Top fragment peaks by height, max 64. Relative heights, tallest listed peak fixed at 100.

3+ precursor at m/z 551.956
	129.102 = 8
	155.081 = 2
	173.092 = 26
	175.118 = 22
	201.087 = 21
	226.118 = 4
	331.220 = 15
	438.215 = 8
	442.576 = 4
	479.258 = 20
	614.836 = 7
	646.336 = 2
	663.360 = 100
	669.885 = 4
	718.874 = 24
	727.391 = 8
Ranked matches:
  AEQPQELLLADDRR | fairly confident
Modified residues: none
Elemental formula: C69H116N22O25
Monoisotopic mass: 1652.8482 Da
Bonds covered: 5 of 13
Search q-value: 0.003
Protein match: dTDP-4-dehydrorhamnose reductase (PP_0500, Q88QJ2)
Protein positions: 168-181
Protein's organism: Pseudomonas putida
Annotated peaks:
	129.102 = 8 (?)
	155.081 = 2 (?)
	173.092 = 26 (a2)
	175.118 = 22 (y1)
	201.087 = 21 (b2)
	226.118 = 4 (internal QP)
	331.220 = 15 (y2)
	438.215 = 8 (?)
	442.576 = 4 (y11³⁺)
	479.258 = 20 (?)
	614.836 = 7 (y10²⁺)
	646.336 = 2 (?)
	663.360 = 100 (y11²⁺)
	669.885 = 4 (?)
	718.874 = 24 (y12-NH3²⁺)
	727.391 = 8 (y12²⁺)

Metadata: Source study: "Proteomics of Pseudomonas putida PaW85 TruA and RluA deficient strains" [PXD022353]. Source species: Pseudomonas putida KT2440. Peptides were generated by digestion with trypsin. The peptides were measured on LTQ Orbitrap XL.